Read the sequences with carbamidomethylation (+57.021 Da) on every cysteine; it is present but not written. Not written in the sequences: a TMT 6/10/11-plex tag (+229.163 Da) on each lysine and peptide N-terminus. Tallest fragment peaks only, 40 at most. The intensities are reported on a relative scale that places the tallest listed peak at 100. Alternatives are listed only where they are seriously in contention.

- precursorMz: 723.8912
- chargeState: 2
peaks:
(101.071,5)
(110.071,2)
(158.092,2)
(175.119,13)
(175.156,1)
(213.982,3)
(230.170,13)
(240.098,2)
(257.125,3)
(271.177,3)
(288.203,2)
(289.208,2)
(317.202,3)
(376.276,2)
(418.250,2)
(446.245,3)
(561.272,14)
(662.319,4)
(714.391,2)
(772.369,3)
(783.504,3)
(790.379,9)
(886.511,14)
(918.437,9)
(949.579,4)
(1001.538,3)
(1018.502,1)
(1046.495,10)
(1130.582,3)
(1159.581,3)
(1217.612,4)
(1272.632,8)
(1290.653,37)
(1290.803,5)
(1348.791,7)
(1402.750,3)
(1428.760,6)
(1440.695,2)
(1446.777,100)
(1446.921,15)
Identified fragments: 175.119 [y1], 288.203 [y2], 886.511 [y7], 1001.538 [y8], 1130.582 [y9], 317.202 [b1], 446.245 [b2], 561.272 [b3], 662.319 [b4], 790.379 [b5], 918.437 [b6], 1046.495 [b7], 1159.581 [b8], 158.092 [y1-NH3], 271.177 [y2-NH3], 772.369 [b5-H2O], 289.208 [a1], 418.250 [a2], 1018.502 [a7], 1446.777 [p], 101.071 [imm Q], 230.170 [cleaved tag]
What it could be:
  SEDTQQQIIR (confidence 99%)
Theoretical neutral mass: 1445.7677 Da | Precursor error: +0.1 ppm | Matched intensity: 67% | Backbone bonds with an ion: 9 of 9 | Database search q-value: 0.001 | Protein: AP-3 complex subunit sigma-1 (AP3S1, Q92572) | Protein positions: 24-33 | Organism: Homo sapiens | Stretches of unproven order: none

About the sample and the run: Origin (species): Homo sapiens. Conditions of this sample: material: esophageal biopsy; multiplexed: Barrett's esophagus, paired adjacent normal and non-Barrett's control biopsies. The proteins underwent trypsin digestion. Acquisition instrument: Q Exactive HF-X. The software merged each recognised isotope cluster into one peak at charge 1.